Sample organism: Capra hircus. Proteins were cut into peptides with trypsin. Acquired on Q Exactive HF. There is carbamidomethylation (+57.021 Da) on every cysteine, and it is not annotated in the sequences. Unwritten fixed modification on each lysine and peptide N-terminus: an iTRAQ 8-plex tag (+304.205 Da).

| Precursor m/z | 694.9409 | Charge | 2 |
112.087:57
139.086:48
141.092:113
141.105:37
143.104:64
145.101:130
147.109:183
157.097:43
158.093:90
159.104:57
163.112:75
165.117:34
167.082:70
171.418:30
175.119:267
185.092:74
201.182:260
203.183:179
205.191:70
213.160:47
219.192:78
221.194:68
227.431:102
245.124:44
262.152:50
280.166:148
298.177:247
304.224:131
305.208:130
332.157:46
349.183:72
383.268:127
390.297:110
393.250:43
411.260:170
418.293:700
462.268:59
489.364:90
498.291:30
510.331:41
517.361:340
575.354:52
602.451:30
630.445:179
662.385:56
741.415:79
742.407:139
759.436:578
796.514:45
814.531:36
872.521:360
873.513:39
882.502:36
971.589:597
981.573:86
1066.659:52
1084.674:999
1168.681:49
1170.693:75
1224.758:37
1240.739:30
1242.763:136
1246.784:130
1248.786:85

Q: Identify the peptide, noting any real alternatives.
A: LVLPSLISSR
Probability correct: 99%

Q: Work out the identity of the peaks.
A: 175.119 y1, 262.152 y2, 349.183 y3, 462.268 y4, 575.354 y5, 662.385 y6, 759.436 y7, 872.521 y8, 971.589 y9, 418.293 b1, 517.361 b2, 630.445 b3, 814.531 b5, 158.093 y1-NH3, 245.124 y2-NH3, 332.157 y3-NH3, 742.407 y7-NH3, 602.451 a3, 157.097 internal PS-CO, 167.082 internal PS-H2O, 185.092 internal PS, 213.160 internal VL, 280.166 internal LPS-H2O, 298.177 internal LPS, 411.260 internal LPSL, 498.291 internal PSLIS, 112.087 imm. R-NH3

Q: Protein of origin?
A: Methanethiol oxidase (A0A8C2QRU5), residues 188 to 197 (other genes whose proteins hold it: 4).

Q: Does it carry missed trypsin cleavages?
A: Missed sites: 0.